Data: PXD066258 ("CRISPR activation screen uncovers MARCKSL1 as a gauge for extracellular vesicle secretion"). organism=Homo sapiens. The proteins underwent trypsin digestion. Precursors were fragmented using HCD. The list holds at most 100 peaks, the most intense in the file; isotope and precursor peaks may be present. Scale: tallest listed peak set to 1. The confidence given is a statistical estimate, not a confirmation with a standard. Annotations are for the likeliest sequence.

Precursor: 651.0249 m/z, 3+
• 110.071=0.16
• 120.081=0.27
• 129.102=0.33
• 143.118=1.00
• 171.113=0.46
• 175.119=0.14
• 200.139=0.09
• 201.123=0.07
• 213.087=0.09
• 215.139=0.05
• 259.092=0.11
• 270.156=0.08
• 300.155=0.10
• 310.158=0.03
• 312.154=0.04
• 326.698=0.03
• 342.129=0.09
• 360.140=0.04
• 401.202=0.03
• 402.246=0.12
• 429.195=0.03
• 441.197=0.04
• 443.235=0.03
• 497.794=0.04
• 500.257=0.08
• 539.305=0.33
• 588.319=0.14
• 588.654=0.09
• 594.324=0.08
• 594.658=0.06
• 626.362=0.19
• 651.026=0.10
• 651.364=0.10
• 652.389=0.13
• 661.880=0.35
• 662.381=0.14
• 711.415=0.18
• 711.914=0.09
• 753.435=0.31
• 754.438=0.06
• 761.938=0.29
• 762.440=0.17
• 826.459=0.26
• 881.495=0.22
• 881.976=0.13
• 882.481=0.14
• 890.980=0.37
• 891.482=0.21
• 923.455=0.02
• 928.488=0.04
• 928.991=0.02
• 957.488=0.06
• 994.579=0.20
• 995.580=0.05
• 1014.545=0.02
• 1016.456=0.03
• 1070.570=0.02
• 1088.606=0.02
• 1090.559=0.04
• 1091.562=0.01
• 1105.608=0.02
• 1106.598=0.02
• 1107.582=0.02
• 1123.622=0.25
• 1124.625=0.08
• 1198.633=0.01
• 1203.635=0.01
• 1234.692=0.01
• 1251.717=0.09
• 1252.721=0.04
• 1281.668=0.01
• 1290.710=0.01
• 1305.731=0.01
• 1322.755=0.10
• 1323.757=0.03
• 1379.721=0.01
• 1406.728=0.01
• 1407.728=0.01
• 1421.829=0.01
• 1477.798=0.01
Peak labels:
175.12	y1
402.25	y3
539.31	y4
270.16	y4 2+
326.70	y5 2+
753.44	y6
881.50	y7
994.58	y8
497.79	y8 2+
1123.62	y9
1251.72	y10
626.36	y10 2+
1322.76	y11
661.88	y11 2+
1421.83	y12
711.42	y12 2+
761.94	y13 2+
826.46	y14 2+
890.98	y15 2+
594.32	y15 3+
171.11	b2
300.16	b3
429.20	b4
957.49	b9
1070.57	b10
1198.63	b11
1105.61	y9-H2O
1234.69	y10-NH3
1305.73	y11-NH3
881.98	y15-H2O 2+
1281.67	b12-H2O
143.12	a2
401.20	a4
651.03	prec 3+
200.14	internal-AK
201.12	internal-TV
215.14	internal-TL
259.09	internal-EE
342.13	internal-EET-H2O
360.14	internal-EET
110.07	imm H
594.66	y15 3+ 13C
651.36	prec 3+ 13C
662.38	y11 2+ 13C
711.91	y12 2+ 13C
754.44	y6 13C
762.44	y13 2+ 13C
882.48	y15-H2O 2+ 13C
891.48	y15 2+ 13C
995.58	y8 13C
1124.63	y9 13C
1252.72	y10 13C
1323.76	y11 13C
Best candidate: GLEETVAKELQTLHNLR
Posterior probability: 99%
Could also be: nothing close
Mods: none
Theoretical neutral mass: 1950.0534 Da
Mass error: -0.3 ppm
Intensity explained: 83%
Backbone bonds with an ion: 14 of 16
Source protein: Kinesin-1 heavy chain (KIF5B, P33176)
Observed mass: 1950.053 Da